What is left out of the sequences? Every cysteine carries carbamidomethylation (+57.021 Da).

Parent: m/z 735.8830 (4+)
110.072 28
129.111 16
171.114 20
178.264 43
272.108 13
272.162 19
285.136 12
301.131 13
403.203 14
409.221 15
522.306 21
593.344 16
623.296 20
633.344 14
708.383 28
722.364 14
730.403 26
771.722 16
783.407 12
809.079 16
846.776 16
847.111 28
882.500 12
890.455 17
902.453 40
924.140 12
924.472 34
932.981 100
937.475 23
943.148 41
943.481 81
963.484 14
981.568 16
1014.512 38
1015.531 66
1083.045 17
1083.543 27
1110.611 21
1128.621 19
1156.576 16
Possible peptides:
  IGTMLLFHYPTTWNHLLGDHAISFR [high]
Modified residues: none
Formula: C138H202N36O34S
Monoisotopic mass: 2939.4905 Da
Mass error: +4.2 ppm
Share of listed intensity explained: 80%
Cleavages seen: 18 of 24
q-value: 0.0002
Organism: Rhizobium etli
Stretches of unproven order: P10-T12, W13-N14, G18-D19, S23-R25
Annotated peaks: imm(H) 110.072 | b2+ 171.114 | b3+ 272.162 | internal FH 285.136 | internal HY 301.131 | b4+ 403.203 | y3+ 409.221 | y4+ 522.306 | y5+ 593.344 | y11++ 633.344 | y18+++ 722.364 | y6+ 730.403 | y13++ 783.407 | y20+++ 809.079 | y21+++ 846.776 | y21+++ iso1 847.111 | y22+++ 890.455 | y8+ 902.453 | y23+++ 924.140 | y16-NH3++ 924.472 | y16++ 932.981 | y24+++ 943.148 | y24+++ iso1 943.481 | y17++ 1014.512 | y9+ 1015.531 | y18++ 1083.045 | y18++ iso1 1083.543 | y10-H2O+ 1110.611 | y10+ 1128.621 | y19++ 1156.576

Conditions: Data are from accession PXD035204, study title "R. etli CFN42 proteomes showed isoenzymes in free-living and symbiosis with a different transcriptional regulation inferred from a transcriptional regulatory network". The biological source of the sample is Rhizobium etli CFN 42. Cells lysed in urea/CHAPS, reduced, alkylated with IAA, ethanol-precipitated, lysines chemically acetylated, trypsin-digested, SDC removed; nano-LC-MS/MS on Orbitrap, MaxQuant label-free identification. Experimental condition: strain: CFN42; material: bacteroids from root nodules; setting: symbiosis with Phaseolus vulgaris; time: 18 days post-inoculation. Enzymatic digestion was performed using trypsin. Setup: LTQ, HCD.